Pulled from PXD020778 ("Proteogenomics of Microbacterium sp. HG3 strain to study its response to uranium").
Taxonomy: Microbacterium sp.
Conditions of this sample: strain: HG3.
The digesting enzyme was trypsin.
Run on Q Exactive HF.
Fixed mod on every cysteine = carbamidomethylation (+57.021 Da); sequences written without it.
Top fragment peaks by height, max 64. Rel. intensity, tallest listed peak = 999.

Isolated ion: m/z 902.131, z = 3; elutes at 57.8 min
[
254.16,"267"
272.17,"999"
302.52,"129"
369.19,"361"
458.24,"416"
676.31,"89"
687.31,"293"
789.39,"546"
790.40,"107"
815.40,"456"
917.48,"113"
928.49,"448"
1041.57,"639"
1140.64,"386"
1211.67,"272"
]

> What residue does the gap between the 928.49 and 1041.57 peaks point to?
For a gap of 113.08, the match is leucine or isoleucine (L/I), with residue mass 113.08.

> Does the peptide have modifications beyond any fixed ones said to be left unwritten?
No, none.

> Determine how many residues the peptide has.
It has 24 residues.

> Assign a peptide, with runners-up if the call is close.
* RPDGSYIKFDENAAVILKNDGEPR - very strong

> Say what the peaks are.
272.17 (y2); 1041.57 (y9); 789.39 (b7); 815.40 (y7); 928.49 (y8); 458.24 (y4); 1140.64 (y10); 369.19 (b3); 687.31 (y6); 1211.67 (y11); 254.16 (b2); 917.48 (b8); 676.31 (b6)